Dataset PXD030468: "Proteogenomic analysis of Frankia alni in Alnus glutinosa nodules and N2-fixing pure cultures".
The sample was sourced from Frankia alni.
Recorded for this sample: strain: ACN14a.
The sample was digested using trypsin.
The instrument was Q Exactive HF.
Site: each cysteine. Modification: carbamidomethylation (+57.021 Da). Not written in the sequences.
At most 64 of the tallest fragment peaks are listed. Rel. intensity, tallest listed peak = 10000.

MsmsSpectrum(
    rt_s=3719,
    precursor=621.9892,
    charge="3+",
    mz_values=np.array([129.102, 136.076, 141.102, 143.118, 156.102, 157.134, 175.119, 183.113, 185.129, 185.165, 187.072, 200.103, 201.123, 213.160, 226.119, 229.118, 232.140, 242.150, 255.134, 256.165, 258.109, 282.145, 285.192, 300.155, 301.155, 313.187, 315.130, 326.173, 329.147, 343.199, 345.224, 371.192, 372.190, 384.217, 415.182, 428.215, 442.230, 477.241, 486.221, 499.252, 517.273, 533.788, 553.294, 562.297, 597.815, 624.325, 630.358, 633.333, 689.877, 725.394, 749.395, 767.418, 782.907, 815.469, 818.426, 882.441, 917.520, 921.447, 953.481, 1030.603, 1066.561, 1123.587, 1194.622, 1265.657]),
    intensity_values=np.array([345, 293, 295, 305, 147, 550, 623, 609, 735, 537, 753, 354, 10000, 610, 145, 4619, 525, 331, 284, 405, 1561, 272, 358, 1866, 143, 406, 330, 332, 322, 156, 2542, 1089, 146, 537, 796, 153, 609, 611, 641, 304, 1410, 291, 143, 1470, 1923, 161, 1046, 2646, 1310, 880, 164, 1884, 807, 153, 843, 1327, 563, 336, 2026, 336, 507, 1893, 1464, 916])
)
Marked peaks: internal LA-28 at 157.134, y1 at 175.119, internal LA at 185.129, internal AD at 187.072, internal AAG at 200.103, a2 at 201.123, b2 at 229.118, y2 at 232.140, internal AGL at 242.150, internal ALA at 256.165, internal ADA at 258.109, b3-18 at 282.145, b3 at 300.155, internal LAAG at 313.187, y3 at 345.224, internal LADA at 371.192, b4 at 415.182, y9(2+) at 477.241, b5 at 486.221, y5 at 517.273, y10(2+) at 533.788, y11-18(2+) at 553.294, y11(2+) at 562.297, y12(2+) at 597.815, y13-18(2+) at 624.325, y6 at 630.358, y13(2+) at 633.333, y14(2+) at 689.877, y15(2+) at 725.394, y7 at 767.418, y16(2+) at 782.907, y17(2+) at 818.426, y8 at 882.441, y9 at 953.481, y10 at 1066.561, y11 at 1123.587, y12 at 1194.622, y13 at 1265.657
Match: DLADALAAGLADHLGDIGR
Match probability: 0.99
Modified residues: none
Formula: C79H130N24O28
Mass error: -1.5 ppm
Share of listed intensity explained: 86%
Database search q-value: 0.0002
Species: Frankia alni